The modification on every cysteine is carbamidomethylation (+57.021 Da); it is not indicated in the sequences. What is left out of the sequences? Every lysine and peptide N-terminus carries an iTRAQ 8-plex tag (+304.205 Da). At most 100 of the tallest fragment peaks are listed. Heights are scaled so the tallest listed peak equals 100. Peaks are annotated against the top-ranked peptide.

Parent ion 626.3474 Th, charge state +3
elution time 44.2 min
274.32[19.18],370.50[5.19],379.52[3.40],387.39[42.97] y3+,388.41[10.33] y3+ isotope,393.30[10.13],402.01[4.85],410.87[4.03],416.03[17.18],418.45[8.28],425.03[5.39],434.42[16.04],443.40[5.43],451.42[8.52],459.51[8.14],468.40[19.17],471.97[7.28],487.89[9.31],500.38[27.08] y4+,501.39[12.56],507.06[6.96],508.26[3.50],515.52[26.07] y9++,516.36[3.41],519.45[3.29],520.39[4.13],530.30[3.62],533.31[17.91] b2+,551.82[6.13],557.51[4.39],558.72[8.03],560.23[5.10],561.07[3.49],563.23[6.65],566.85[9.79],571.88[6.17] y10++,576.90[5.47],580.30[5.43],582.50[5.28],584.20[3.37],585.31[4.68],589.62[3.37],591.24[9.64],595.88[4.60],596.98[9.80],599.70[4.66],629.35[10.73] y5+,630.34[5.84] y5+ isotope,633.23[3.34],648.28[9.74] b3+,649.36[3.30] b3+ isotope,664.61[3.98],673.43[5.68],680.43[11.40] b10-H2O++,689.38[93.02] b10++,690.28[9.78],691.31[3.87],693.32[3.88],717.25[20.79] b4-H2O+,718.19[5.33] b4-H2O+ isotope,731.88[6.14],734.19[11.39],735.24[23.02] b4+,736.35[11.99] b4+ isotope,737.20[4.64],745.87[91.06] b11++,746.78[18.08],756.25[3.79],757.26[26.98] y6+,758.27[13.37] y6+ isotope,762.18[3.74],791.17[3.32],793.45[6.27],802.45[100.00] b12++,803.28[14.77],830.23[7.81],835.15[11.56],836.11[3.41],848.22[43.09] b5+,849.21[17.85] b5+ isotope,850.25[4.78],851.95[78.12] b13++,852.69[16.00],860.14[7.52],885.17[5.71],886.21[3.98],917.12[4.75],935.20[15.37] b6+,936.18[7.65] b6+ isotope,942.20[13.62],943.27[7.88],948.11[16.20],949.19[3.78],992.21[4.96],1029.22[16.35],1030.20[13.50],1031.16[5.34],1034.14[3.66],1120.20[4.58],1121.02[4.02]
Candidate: EVDSISGQQEIIVR 99%
PTMs: only the fixed ones; Chemical formula: C73[13C]7H137N22[15N]O28; Monoisotopic mass: 1876.0209 Da; Share of listed intensity explained: 57%; Bonds covered: 11 of 13; Precursor neutral mass: 1876.020 Da

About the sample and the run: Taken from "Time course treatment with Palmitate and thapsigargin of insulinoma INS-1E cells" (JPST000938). Taxonomy: Rattus rattus. Recorded for this sample: material: INS-1E insulinoma cells; strain: INS-1E. The peptides come from proteins digested with trypsin. Spectra were acquired by CID fragmentation; the instrument was LTQ Orbitrap Velos. Fragment tolerance: 0.5 m/z.